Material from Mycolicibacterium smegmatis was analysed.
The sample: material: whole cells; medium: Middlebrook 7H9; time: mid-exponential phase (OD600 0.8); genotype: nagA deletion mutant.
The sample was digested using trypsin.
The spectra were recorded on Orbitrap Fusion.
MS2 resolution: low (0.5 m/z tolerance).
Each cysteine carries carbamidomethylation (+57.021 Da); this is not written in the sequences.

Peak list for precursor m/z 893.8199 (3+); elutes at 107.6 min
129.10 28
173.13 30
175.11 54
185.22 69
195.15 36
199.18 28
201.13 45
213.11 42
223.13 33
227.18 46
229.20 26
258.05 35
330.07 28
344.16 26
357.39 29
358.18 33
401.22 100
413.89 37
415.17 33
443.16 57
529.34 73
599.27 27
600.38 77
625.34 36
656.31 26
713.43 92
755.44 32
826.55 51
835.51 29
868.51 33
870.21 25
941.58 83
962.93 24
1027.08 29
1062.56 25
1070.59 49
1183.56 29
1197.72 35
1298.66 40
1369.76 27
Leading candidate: IVDDLAKIEAEIADLEDILAKPER [secure, 99%]
Molecular formula: C118H199N29O41 | Calculated mass: 2678.4378 Da | Mass error: +0.0 ppm | Cleavages seen: 18 of 23 | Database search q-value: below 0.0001 | Organism: Mycolicibacterium smegmatis | Precursor neutral mass: 2678.438 Da
Peak labels:
  175.11 y1
  185.22 a2
  195.15 b2-H2O
  201.13 y3++
  213.11 b2
  357.39 y6++
  401.22 y3
  413.89 y7++
  443.16 b4
  529.34 y4
  600.38 y5
  656.31 b12++
  713.43 y6
  755.44 b7
  826.55 y7
  868.51 b8
  870.21 b16++
  941.58 y8
  962.93 y17++
  1027.08 y18++
  1062.56 y19++
  1070.59 y9
  1183.56 y10
  1197.72 b11
  1298.66 y11
  1369.76 y12